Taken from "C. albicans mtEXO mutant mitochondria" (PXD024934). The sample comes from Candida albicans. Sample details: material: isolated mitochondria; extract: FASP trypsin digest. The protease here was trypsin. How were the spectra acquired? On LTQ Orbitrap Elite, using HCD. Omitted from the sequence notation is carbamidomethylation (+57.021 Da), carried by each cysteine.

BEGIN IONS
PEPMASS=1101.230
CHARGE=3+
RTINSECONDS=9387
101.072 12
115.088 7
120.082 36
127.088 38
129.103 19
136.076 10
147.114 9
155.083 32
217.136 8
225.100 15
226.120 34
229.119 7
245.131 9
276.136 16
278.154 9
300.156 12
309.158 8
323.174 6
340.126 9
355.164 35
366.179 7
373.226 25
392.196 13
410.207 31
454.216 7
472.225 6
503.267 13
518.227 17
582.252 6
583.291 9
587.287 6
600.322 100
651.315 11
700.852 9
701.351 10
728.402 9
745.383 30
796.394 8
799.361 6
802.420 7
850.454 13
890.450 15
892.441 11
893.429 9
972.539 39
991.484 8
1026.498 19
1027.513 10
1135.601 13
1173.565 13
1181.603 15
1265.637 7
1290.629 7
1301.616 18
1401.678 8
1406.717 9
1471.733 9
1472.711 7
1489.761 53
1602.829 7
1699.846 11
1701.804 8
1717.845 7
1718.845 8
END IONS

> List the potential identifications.
1) GPPGTPYEGGLFQVAIDIPQEYPFKPPQMK: 0.95

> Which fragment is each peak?
101.072	Q immonium
120.082	F immonium
127.088	a2
129.103	y1-H2O
136.076	Y immonium
147.114	y1
155.083	b2
217.136	internal PF-CO
226.120	internal PQ
229.119	internal ID
245.131	internal PF
276.136	internal FQ
278.154	y2
300.156	internal AID
309.158	b4
323.174	internal PPQ
355.164	internal PQE
373.226	internal PFK
392.196	b5-H2O
410.207	b5
454.216	internal PPQM
503.267	y4
518.227	internal PQEY
583.291	y5-NH3
600.322	y5
745.383	y12²⁺
799.361	b8
972.539	y8
1026.498	b11
1135.601	y9
1173.565	b12
1301.616	b13
1471.733	b15
1489.761	y12
1602.829	y13
1699.846	b17

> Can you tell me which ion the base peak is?
The signal at m/z 600.322 corresponds to y5, namely the last 5 residues (PPQMK), charge 1+.

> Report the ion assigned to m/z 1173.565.
m/z: 1173.565 | Ion: b12 | Description: the first 12 residues (GPPGTPYEGGLF), charge 1+

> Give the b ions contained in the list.
b2, b4, b5, b8, b11, b12, b13, b15 and b17.